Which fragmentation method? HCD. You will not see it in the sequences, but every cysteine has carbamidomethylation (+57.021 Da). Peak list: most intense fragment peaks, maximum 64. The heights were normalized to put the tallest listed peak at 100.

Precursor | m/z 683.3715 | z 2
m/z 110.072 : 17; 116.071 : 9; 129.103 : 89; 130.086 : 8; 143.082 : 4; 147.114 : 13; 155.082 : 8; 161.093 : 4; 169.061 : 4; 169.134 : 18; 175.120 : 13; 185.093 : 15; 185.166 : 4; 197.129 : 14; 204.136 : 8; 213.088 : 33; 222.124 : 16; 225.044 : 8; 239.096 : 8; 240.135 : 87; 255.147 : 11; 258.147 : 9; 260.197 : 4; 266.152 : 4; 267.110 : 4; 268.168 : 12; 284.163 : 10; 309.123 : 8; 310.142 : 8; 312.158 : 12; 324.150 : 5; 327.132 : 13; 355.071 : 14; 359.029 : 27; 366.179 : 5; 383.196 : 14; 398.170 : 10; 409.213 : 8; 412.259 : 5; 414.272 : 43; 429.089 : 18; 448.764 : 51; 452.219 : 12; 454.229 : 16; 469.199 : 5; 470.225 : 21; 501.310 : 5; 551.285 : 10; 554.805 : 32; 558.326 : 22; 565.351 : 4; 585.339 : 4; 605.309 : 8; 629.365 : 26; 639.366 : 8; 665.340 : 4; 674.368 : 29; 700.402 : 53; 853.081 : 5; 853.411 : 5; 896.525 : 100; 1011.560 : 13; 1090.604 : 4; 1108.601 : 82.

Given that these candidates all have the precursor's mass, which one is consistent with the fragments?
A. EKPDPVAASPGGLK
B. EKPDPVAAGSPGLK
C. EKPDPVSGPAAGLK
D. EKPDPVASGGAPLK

Candidate B. Number of matched b and y ions: 12 for A, 14 for B, 11 for C and 11 for D.

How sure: 0.99
What each peak is: y1 147.114, y2 260.197, y4 414.272, y5 501.310, y6 558.326, y7 629.365, y8 700.402, y10 896.525, y10++ 448.764, y11 1011.560, y12 1108.601, y12++ 554.805, b2 258.147, b4 470.225, y1-H2O 129.103, y1-NH3 130.086, y12-H2O 1090.604, b2-H2O 240.135, b4-H2O 452.219, precursor-H2O++ 674.368, internal AA 143.082, internal PG 155.082, internal PV-CO 169.134, internal SP 185.093, internal PV 197.129, internal PD 213.088, internal PVA 268.168, internal PDP 310.142, internal DPV 312.158, internal DPVA 383.196, internal PDPV 409.213, internal PDPVAA 551.285